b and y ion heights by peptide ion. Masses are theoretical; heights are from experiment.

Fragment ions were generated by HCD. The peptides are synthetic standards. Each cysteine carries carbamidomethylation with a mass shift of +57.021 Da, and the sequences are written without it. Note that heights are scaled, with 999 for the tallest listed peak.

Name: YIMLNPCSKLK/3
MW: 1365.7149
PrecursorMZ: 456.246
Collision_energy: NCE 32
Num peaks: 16
147.113 230 y1
260.197 100 y2
277.155 360 b2
366.707 470 y6^2
388.292 60 y3
408.195 100 b3
423.729 170 y7^2
475.324 200 y4
480.271 60 y8^2
545.791 170 y9^2
602.333 40 y10^2
635.354 160 y5
732.407 999 y6
846.450 410 y7
959.534 150 y8
1090.575 20 y9

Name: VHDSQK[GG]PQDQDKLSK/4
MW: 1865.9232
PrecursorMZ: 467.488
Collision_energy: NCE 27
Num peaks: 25
147.113 10 y1
234.145 30 y2
237.135 100 b2
347.229 20 y3
352.162 50 b3
353.521 100 y9^3
359.708 10 y6^2
405.199 150 b6^2
417.222 20 y7^2
434.233 30 y10^3
453.725 60 b7^2
475.324 20 y4
481.251 40 y8^2
505.930 20 y12^3
529.777 999 y9^2
544.273 30 y13^3
567.252 100 b5
575.268 10 b9^2
589.959 80 y14^3
650.846 60 y10^2
718.409 10 y6
809.390 40 b6
833.436 50 y7
961.495 20 y8
1058.548 10 y9

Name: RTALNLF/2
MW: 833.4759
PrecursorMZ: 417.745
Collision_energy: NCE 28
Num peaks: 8
166.086 410 y1
221.642 20 b4^2
278.664 20 b5^2
279.170 80 y2
329.193 160 b3
442.277 210 b4
556.320 999 b5
669.404 370 b6

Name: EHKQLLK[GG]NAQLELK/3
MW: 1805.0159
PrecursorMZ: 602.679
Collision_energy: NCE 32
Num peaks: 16
147.113 719 y1
260.197 579 y2
267.109 370 b2
389.239 210 y3
395.204 110 b3
496.288 120 b7^2
502.324 280 y4
523.262 170 b4
529.304 130 y8^2
630.382 270 y5
636.346 330 b5
701.419 559 y6
749.430 120 b6
770.464 230 y12^2
815.462 999 y7
1057.600 350 y8

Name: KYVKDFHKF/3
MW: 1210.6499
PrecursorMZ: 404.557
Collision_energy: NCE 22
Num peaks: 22
166.086 160 y1
216.124 20 y3^2
260.168 20 b4^2
289.658 410 y4^2
292.166 10 b2
294.181 100 y2
317.682 80 b5^2
347.171 110 y5^2
391.234 50 b3
411.219 80 y6^2
431.240 100 y3
459.745 190 b7^2
460.753 240 y7^2
519.329 30 b4
523.793 260 b8^2
542.285 999 y8^2
578.309 90 y4
634.356 90 b5
693.336 80 y5
821.430 70 y6
918.483 30 b7
920.499 20 y7

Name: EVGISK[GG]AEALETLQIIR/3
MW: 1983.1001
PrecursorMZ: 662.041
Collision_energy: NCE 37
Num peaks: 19
175.119 300 y1
229.118 130 b2
286.140 130 b3
288.203 170 y2
321.719 10 y5^2
399.224 20 b4
401.287 230 y3
529.346 609 y4
642.430 430 y5
728.394 30 b6
743.477 889 y6
799.431 10 b7
872.520 999 y7
985.604 340 y8
999.511 30 b9
1056.641 340 y9
1112.595 20 b10
1185.684 280 y10
1256.721 350 y11